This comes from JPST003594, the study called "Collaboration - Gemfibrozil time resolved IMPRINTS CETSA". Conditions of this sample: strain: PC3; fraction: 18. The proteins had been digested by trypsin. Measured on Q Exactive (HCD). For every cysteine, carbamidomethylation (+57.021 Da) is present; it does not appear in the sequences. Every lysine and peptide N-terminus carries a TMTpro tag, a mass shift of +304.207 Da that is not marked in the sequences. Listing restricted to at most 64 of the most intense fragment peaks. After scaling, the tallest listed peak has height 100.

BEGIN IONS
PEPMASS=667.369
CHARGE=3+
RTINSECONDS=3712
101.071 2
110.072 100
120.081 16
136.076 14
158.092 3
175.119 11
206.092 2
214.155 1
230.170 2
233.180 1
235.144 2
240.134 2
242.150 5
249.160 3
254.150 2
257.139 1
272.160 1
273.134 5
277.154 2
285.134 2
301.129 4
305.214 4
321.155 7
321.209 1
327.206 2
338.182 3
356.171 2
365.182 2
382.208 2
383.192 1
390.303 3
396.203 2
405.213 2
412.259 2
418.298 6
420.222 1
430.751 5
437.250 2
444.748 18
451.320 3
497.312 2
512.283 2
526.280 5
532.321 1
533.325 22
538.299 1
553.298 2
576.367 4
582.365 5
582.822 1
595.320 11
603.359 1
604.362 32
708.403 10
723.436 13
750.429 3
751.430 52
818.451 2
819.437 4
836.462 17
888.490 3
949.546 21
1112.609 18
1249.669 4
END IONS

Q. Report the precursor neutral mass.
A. A neutral mass of 1999.085 Da follows from (m/z − 1.00728) × 3.

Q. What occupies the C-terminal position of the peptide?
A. The residue is arginine (R).

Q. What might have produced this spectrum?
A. IDAFHYIQLGTVYR
How sure: 99%

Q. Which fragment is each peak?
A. [(101.071, "immonium Q"), (110.072, "immonium H"), (120.081, "immonium F"), (136.076, "immonium Y"), (158.092, "y1-NH3"), (175.119, "y1"), (214.155, "IQ-CO internal"), (242.150, "IQ internal"), (249.160, "YI-CO internal"), (254.150, "LGT-H2O internal"), (257.139, "FH-CO internal"), (272.160, "LGT internal"), (273.134, "HY-CO internal"), (277.154, "YI internal"), (285.134, "FH internal"), (301.129, "HY internal"), (305.214, "intact tag"), (321.155, "y2-NH3"), (338.182, "y2"), (356.171, "AFH internal"), (390.303, "a1"), (405.213, "YIQ internal"), (418.298, "b1"), (420.222, "y3-NH3"), (437.250, "y3"), (444.748, "b5++"), (526.280, "b6++"), (533.325, "b2"), (538.299, "y4"), (576.367, "a3"), (582.822, "b7++"), (595.320, "y5"), (604.362, "b3"), (708.403, "y6"), (723.436, "a4"), (751.430, "b4"), (818.451, "y7-H2O"), (819.437, "y7-NH3"), (836.462, "y7"), (888.490, "b5"), (949.546, "y8"), (1112.609, "y9"), (1249.669, "y10")]